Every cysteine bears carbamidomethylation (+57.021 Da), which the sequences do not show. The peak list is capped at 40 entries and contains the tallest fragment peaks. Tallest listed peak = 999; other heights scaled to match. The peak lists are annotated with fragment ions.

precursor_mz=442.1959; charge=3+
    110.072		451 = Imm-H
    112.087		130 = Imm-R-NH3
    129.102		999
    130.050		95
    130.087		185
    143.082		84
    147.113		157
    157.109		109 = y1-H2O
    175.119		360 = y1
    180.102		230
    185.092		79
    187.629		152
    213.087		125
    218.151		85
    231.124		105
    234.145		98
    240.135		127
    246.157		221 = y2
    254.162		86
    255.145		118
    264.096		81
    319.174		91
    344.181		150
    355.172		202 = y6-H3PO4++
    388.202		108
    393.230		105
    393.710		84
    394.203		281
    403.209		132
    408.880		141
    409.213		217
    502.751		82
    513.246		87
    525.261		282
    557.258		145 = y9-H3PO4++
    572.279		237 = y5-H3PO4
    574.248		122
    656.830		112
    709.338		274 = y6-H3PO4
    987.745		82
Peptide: LM(+15.99)EKHS(+79.97)QEAR
Chance of being right: 99%
Modified residues: oxidation on M2 and phosphorylation on S6 | Chemical formula: C50H86N17O21PS | Calculated mass: 1323.5643 Da | Precursor error: +1.2 ppm | Matched intensity: 30% | Bond coverage: 2 of 9 | From protein: Spermatogenesis-associated protein 33 (SPATA33, Q96N06) | Position in protein: 30-39 | Precursor neutral mass: 1323.566 Da

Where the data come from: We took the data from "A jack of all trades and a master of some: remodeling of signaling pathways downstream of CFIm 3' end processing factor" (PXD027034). Species: Homo sapiens. Experimental condition: material: cultured cells (cell line). MS/MS acquired on Q Exactive HF.